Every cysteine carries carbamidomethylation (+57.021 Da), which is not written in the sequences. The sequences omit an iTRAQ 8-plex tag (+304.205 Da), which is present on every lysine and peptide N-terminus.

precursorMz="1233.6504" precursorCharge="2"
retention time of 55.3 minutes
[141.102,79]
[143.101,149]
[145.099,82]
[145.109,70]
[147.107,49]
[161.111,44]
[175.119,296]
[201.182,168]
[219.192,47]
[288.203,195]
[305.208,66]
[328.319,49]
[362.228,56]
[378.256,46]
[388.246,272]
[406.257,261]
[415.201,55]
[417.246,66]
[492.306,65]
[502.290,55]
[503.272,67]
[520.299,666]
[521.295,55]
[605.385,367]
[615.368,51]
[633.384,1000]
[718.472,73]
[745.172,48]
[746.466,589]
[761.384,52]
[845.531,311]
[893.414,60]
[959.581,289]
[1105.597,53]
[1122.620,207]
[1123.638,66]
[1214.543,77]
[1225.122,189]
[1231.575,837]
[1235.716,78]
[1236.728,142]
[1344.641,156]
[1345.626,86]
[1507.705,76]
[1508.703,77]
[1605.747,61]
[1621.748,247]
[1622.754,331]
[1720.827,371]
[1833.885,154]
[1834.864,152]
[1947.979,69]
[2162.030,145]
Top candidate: TNLIVNYLPQNMTQDELR
Conf.: very high, 99%
Modified residues: only the fixed ones | Bond coverage: 12 of 17 | Observed mass: 2465.286 Da | Order not shown by the fragments: P9-M12, T13-D15
Fragment ions: y1+ 175.119, y2+ 288.203, tag ion 305.208, a1+ 378.256, b1+ 406.257, y3+ 417.246, a2+ 492.306, b2-H2O+ 502.290, b2-NH3+ 503.272, b2+ 520.299, a3+ 605.385, b3-H2O+ 615.368, b3+ 633.384, a4+ 718.472, b4+ 746.466, y6+ 761.384, b5+ 845.531, b6+ 959.581, b7-NH3+ 1105.597, b7+ 1122.620, y10-NH3+ 1214.543, parent-NH3++ 1225.122, y10+ 1231.575, b8+ 1235.716, y11+ 1344.641, y12+ 1507.705, y12+ M+1 1508.703, y13+ 1621.748, y13+ M+1 1622.754, y14+ 1720.827, y15+ 1833.885, b16-NH3+ 2162.030

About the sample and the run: Digestion of the proteins employed trypsin. Measurements were performed with Q Exactive as the instrument.